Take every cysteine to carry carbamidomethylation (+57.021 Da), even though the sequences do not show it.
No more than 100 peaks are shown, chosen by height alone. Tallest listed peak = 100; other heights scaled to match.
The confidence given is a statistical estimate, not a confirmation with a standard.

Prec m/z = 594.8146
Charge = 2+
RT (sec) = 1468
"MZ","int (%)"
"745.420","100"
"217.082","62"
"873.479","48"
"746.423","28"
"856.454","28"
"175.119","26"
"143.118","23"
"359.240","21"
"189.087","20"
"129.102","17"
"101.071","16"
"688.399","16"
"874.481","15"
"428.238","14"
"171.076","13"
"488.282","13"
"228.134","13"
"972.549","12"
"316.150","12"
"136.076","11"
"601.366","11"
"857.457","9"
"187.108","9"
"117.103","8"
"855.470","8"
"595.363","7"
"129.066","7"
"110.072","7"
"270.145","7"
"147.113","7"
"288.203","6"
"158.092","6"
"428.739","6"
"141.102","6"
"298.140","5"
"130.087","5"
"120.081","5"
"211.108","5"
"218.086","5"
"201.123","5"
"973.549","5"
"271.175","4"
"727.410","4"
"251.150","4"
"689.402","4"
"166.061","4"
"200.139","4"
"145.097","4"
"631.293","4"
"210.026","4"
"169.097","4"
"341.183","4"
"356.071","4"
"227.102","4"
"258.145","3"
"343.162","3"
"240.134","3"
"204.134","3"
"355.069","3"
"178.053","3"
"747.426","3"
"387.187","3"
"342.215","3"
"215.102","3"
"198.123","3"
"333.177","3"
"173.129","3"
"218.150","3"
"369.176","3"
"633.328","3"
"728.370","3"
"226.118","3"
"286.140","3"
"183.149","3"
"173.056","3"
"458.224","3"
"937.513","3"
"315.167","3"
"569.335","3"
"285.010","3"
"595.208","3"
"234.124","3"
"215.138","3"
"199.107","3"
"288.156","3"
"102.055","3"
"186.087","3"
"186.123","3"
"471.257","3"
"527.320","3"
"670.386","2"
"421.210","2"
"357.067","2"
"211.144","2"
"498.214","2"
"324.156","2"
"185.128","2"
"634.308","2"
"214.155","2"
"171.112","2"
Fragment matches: 101.071 [Q immonium], 102.055 [E immonium], 158.092 [y1-NH3], 173.129 [internal-SL-CO], 175.119 [y1], 185.128 [internal-AL], 186.087 [internal-QG], 187.108 [internal-DV-CO], 189.087 [a2], 200.139 [internal-VQ-CO], 201.123 [internal-SL], 215.102 [internal-DV], 217.082 [b2], 218.086 [b2 13C], 228.134 [internal-VQ], 240.134 [internal-GSL-H2O], 258.145 [internal-GSL], 271.175 [y2-NH3], 288.156 [a3], 288.203 [y2], 298.140 [b3-H2O], 316.150 [b3], 342.215 [y3-NH3], 343.162 [internal-DVQ], 359.240 [y3], 387.187 [internal-GSLE], 428.238 [y8-H2O++], 428.739 [y8-H2O++ 13C], 471.257 [y4-NH3], 488.282 [y4], 601.366 [y5], 670.386 [y6-H2O], 688.399 [y6], 689.402 [y6 13C], 727.410 [y7-H2O], 745.420 [y7], 746.423 [y7 13C], 747.426 [y7 13C2], 855.470 [y8-H2O], 856.454 [y8-NH3], 857.457 [y8-NH3 13C], 873.479 [y8], 874.481 [y8 13C], 972.549 [y9], 973.549 [y9 13C]
Best hit: TDVQGSLEALR
Probability correct: 99%
Competing matches: nothing close
Mass error: +0.0 ppm; Cleavages seen: 9 of 10; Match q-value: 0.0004; Observed mass: 1187.615 Da; Residues the ladder does not order: T1-D2

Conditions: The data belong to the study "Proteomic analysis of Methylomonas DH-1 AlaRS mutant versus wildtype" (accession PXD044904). The biological material was derived from Methylomonas sp. Conditions of this sample: strain: DH-1; material: cells; medium: nitrate mineral salts medium with 20% methane. The digesting enzyme was trypsin. Spectra were acquired by HCD fragmentation; the instrument was Q Exactive Plus.